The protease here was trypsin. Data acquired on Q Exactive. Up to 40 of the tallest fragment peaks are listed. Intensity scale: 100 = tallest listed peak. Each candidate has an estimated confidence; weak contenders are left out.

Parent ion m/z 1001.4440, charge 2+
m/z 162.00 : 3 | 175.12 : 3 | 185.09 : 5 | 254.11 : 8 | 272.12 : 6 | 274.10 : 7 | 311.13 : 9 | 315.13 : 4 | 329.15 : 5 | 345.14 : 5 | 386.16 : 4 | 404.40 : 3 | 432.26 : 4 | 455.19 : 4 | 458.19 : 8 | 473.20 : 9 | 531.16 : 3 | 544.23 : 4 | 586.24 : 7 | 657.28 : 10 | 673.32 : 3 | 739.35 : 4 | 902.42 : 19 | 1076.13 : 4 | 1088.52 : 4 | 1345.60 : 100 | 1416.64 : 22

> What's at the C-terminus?
Arginine (R).

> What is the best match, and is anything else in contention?
[Acetyl]-AASGEQAPC[Carbamidomethyl]SVYFC[Carbamidomethyl]GSIR [0.99]

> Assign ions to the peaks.
175.12 [y1]; 185.09 [b2]; 254.11 [b3-18]; 272.12 [b3]; 274.10 [int SGE]; 311.13 [b4-18]; 315.13 [int GEQ]; 329.15 [b4]; 345.14 [int ASGE]; 386.16 [int GEQA]; 432.26 [y4]; 458.19 [b5]; 586.24 [b6]; 657.28 [b7]; 673.32 [y11^2]; 739.35 [y6]; 902.42 [y7]; 1088.52 [y9]; 1345.60 [y11]; 1416.64 [y12]

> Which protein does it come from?
5-hydroxymethyl-dUMP N-hydrolase (Dnph1, O35820), residues 2 to 19.